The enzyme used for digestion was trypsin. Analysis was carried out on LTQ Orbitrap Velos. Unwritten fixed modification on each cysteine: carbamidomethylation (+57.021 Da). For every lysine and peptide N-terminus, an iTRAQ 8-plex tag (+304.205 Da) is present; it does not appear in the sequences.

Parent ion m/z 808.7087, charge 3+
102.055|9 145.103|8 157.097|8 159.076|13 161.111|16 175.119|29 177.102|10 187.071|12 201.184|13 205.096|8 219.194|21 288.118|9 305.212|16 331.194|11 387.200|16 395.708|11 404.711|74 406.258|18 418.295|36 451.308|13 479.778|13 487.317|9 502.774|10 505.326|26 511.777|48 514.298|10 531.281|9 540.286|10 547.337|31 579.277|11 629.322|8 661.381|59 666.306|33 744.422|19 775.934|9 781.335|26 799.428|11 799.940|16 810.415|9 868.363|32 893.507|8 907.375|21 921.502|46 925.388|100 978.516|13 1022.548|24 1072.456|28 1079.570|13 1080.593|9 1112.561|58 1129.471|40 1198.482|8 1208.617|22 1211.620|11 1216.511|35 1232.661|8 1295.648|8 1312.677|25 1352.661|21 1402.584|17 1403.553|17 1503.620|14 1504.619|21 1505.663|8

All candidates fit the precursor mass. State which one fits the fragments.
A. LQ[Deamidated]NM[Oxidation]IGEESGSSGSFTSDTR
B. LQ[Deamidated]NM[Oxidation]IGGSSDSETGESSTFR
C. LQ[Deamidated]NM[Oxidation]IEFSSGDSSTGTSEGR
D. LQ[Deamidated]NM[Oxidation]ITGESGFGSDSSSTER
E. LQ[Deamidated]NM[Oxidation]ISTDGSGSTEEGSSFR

D fits best. Matched b and y fragment ions: 8 for A, 7 for B, 6 for C, 20 for D and 6 for E.

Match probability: 0.95
Annotated peaks:
| m/z | ion |
|---|---|
| 102.055 | E immonium |
| 159.076 | int. TG |
| 175.119 | y1 |
| 177.102 | int. GF-CO |
| 187.071 | int. GE |
| 205.096 | int. GF |
| 288.118 | int. TGE |
| 305.212 | intact tag |
| 387.200 | y3-H2O |
| 418.295 | b1 |
| 547.337 | b2 |
| 579.277 | y5 |
| 661.381 | b3 |
| 666.306 | y6 |
| 744.422 | b4-CH4SO |
| 781.335 | y7 |
| 868.363 | y8 |
| 893.507 | a5 |
| 907.375 | y9-H2O |
| 921.502 | b5 |
| 925.388 | y9 |
| 1022.548 | b6 |
| 1072.456 | y10 |
| 1079.570 | b7 |
| 1129.471 | y11 |
| 1198.482 | y12-H2O |
| 1208.617 | b8 |
| 1216.511 | y12 |
| 1295.648 | b9 |
| 1352.661 | b10 |
| 1402.584 | y14 |
| 1503.620 | y15 |
| 1504.619 | y15 M+1 |